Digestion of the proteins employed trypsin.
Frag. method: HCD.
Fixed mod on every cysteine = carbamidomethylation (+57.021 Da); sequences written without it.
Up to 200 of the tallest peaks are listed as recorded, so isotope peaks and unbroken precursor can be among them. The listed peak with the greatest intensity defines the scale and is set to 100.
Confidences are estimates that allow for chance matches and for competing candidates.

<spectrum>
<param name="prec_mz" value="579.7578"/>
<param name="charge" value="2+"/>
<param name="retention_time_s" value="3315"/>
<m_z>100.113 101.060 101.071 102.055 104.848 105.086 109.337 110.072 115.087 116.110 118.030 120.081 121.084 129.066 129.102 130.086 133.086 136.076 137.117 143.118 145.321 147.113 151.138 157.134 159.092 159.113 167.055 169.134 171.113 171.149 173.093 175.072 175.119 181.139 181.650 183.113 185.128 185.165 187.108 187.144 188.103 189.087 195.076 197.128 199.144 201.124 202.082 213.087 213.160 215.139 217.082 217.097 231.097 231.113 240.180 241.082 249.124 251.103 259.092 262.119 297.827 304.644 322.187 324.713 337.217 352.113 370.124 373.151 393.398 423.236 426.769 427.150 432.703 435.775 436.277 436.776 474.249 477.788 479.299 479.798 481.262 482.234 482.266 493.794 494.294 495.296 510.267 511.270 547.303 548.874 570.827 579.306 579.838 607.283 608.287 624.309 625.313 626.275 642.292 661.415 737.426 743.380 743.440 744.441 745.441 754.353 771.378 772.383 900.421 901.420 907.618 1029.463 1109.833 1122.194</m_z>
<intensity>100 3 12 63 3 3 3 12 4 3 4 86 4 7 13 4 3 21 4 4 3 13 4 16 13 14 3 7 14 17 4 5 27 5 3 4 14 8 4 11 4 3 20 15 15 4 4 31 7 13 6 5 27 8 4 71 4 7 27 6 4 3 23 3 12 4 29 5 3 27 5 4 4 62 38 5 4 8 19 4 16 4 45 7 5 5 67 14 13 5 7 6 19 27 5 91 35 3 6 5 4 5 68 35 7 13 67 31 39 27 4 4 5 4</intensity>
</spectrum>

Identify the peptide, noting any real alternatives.
EEQ[+0.9840]FNSTFR (high, 99%)

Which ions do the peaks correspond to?
102.055 a1
120.081 immonium F
121.084 immonium F isotope
175.119 y1
189.087 ST internal
202.082 NS internal
231.097 a2
231.113 TF-H2O internal
241.082 b2-H2O
249.124 TF internal
259.092 b2
262.119 FN internal
322.187 y2
370.124 b3-H2O
423.236 y3
510.267 y4
511.270 y4 isotope
607.283 y5-NH3
608.287 y5-NH3 isotope
624.309 y5
625.313 y5 isotope
754.353 y6-NH3
771.378 y6
772.383 y6 isotope
900.421 y7
901.420 y7 isotope
1029.463 y8

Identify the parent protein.
Immunoglobulin heavy constant gamma 2 (IGHG2, P01859), residues 172 to 180.

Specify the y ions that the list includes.
y1, y2, y3, y4, y5, y6, y7 and y8.